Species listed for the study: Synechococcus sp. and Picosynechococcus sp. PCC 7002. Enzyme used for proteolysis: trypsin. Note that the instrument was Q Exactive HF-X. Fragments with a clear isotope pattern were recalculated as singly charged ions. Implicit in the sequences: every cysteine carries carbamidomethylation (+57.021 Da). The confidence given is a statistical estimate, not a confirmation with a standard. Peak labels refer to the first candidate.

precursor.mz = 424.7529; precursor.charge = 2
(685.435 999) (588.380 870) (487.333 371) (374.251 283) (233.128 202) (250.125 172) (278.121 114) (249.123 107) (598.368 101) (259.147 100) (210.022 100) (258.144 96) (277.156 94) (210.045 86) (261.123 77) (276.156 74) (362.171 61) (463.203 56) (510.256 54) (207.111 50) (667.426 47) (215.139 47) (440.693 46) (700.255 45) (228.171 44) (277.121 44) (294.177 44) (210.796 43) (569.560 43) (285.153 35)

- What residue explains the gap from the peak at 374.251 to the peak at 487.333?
  Between the peaks lies a gap of 113.082, matching leucine or isoleucine (L/I), for which the residue mass is 113.084.

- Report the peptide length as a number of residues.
  Residues: 7.

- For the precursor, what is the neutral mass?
  Neutral mass = 2 × (m/z − 1.00728) = 847.491 Da.

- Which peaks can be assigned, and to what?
  374.251 y3 +AKR
487.333 y4 +L
588.380 y5 +T
685.435 y6 +P
261.123 b2 +YP
362.171 b3 +T
667.426 y6-H2O
233.128 a2
215.139 TL internal

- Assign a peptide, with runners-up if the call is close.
  YPTLAKR (fairly confident)

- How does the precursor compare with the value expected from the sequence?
  Expected m/z 424.7531; deviation -0.4 ppm.